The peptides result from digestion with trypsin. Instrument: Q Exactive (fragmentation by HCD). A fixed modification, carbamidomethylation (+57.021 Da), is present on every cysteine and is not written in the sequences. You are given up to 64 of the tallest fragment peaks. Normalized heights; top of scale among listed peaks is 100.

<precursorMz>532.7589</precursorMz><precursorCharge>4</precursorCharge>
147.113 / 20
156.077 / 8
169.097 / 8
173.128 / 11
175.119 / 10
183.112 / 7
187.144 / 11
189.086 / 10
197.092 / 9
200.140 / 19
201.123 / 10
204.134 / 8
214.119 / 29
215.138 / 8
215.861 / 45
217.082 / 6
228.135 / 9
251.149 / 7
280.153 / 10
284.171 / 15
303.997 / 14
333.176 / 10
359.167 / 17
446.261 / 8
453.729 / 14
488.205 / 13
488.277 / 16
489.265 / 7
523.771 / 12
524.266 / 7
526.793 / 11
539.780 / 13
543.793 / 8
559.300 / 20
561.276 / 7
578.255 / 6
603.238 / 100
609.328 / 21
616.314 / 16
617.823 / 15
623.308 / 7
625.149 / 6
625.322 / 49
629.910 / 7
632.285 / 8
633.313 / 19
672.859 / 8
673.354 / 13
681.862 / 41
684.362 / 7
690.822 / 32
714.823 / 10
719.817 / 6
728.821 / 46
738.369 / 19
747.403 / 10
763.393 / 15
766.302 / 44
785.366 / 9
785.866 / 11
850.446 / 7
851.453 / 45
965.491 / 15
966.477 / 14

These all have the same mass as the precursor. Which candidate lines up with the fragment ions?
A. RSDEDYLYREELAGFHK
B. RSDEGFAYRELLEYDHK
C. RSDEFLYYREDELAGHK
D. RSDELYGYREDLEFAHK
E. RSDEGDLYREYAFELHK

RSDEDYLYREELAGFHK, option A.

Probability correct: 0.99
Peak assignments:
ion	m/z
b(5)	603.238
y(10)^2	625.322
b(11)^2	728.821
b(6)	766.302
y(11)^2	681.862
y(1)	147.113
y(5)	559.300
b(3)	359.167
y(10)-H2O^2	616.314
y(12)^2	763.393
y(2)	284.171
y(11)-NH3^2	673.354
b(4)	488.205
b(12)^2 M+1	785.866
y(5)^2	280.153
b(12)^2	785.366
y(9)^2	543.793
y(11)-H2O^2	672.859
b(11)-H2O^2	719.817
int(YREE)	578.255